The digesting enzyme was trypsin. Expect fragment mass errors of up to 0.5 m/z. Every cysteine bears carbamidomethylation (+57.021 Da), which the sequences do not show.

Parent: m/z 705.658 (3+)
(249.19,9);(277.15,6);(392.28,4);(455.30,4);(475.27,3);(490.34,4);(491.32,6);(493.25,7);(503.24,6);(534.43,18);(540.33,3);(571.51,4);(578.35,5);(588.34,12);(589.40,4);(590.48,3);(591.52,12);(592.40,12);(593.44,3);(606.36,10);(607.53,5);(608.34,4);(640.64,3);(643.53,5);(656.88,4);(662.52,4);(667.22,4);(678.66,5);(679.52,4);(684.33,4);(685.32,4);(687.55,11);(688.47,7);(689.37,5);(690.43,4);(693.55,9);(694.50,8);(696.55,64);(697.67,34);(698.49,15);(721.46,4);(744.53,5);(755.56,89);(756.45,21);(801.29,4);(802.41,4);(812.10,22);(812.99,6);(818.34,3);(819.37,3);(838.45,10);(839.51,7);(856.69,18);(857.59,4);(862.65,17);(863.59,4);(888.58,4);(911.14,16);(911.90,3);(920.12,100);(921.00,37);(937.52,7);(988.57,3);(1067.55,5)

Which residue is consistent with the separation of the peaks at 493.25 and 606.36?
Taking the difference yields 113.11, in agreement with leucine or isoleucine (L/I), residue mass 113.08.

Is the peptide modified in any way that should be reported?
Yes, the peptide carries oxidation on M16.

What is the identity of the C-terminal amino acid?
Arginine, i.e. R.

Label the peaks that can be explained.
1067.55 = y8, 534.43 = y8^2, 755.56 = y12^2, 812.10 = y13^2, 862.65 = y14^2, 920.12 = y15^2, 277.15 = b2, 392.28 = b3, 493.25 = b4, 606.36 = b5, 721.46 = b6, 818.34 = b7, 911.14 = y15-18^2, 475.27 = b4-18, 588.34 = b5-18, 249.19 = a2, 589.40 = b5-18 M+1, 607.53 = b5 M+1

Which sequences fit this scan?
YIDTIDPDDPEYVKEM(+15.99)R
Confidence: almost certain, 99%
Alternatives: n/a

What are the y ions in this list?
y8, y12, y13, y14 and y15.